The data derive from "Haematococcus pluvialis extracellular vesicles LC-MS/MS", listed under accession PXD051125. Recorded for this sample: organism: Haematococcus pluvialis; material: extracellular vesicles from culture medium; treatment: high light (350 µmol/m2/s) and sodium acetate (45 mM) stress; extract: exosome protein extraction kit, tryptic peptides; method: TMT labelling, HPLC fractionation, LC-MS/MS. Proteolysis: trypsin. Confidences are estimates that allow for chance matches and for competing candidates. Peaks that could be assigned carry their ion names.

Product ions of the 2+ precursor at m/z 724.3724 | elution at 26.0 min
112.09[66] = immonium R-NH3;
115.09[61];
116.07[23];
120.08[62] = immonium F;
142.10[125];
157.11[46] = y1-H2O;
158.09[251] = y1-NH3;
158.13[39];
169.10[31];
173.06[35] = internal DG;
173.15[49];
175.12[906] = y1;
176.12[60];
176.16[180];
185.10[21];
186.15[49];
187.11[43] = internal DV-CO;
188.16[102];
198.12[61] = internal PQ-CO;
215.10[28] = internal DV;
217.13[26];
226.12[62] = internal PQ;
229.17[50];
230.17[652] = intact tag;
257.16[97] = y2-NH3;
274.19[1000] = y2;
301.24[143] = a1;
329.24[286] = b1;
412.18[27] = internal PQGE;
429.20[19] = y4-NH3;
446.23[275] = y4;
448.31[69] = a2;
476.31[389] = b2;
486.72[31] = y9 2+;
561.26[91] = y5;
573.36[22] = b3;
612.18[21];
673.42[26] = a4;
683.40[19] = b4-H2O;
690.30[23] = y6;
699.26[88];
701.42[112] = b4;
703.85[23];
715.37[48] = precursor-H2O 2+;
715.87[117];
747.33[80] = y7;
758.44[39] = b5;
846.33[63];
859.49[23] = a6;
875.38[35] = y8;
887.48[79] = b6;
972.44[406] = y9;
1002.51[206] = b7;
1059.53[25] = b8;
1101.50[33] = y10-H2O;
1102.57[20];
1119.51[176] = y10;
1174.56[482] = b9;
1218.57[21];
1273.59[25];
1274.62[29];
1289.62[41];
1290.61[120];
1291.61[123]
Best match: [+229.1629]-VFPQGEDGDVR
Confidence: 0.99
Runners-up: nothing close
Modifications: a TMT 6/10/11-plex tag on the N-terminus | Formula: C60[13C]4H99N16[15N]O21 | Backbone bonds with an ion: 10 of 10 | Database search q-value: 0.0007 | From protein: LIMR family protein (HaLaN_04195, A0A699YMN0) | Position in protein: 234-244 | Stretches of unproven order: none